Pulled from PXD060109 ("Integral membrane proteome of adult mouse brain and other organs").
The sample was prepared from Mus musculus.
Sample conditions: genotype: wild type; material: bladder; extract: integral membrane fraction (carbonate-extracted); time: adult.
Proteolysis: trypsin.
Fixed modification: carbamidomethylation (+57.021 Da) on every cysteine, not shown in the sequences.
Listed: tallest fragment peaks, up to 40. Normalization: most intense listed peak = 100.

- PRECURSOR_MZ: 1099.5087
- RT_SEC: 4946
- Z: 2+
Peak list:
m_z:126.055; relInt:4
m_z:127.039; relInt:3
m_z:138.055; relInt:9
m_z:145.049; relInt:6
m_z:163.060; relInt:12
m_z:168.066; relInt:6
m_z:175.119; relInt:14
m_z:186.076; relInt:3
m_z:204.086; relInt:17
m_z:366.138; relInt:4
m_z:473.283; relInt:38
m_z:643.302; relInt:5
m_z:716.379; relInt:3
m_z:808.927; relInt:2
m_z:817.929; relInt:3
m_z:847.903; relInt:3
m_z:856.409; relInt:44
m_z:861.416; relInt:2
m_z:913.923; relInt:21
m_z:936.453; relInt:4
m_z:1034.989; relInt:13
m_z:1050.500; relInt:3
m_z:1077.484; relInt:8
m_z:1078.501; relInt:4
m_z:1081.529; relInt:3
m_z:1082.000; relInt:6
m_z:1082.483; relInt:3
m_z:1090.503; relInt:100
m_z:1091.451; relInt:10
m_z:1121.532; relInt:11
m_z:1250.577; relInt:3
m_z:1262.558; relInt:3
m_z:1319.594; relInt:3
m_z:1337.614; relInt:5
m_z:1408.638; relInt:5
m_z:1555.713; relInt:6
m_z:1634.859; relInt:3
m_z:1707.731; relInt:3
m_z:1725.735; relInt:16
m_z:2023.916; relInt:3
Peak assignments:
| m/z | ion |
|---|---|
| 175.119 | y1 |
| 473.283 | y4 |
| 643.302 | b5 |
| 847.903 | y15-NH3(2+) |
| 856.409 | y15(2+) |
| 861.416 | b7 |
| 913.923 | y16(2+) |
| 936.453 | y8 |
| 1034.989 | y18(2+) |
| 1050.500 | y9 |
| 1077.484 | b9 |
| 1090.503 | precursor-H2O(2+) |
| 1121.532 | y10 |
| 1250.577 | y11 |
| 1262.558 | b11 |
| 1319.594 | b12 |
| 1337.614 | y12 |
| 1408.638 | y13 |
| 1555.713 | y14 |
| 1707.731 | b15-H2O |
| 1725.735 | b15 |
| 2023.916 | b18 |
Interpretation: ELEDRFASEANGYQDNIAR
Chance of being right: 99%
Modified residues: none | Elemental formula: C92H140N28O35 | Monoisotopic mass: 2197.0036 Da | Mass error: -0.3 ppm | Intensity explained: 75% | Cleavages seen: 13 of 18 | Measured neutral mass: 2197.003 Da | Order not shown by the fragments: L2-E3, Y13-D15, N16-A18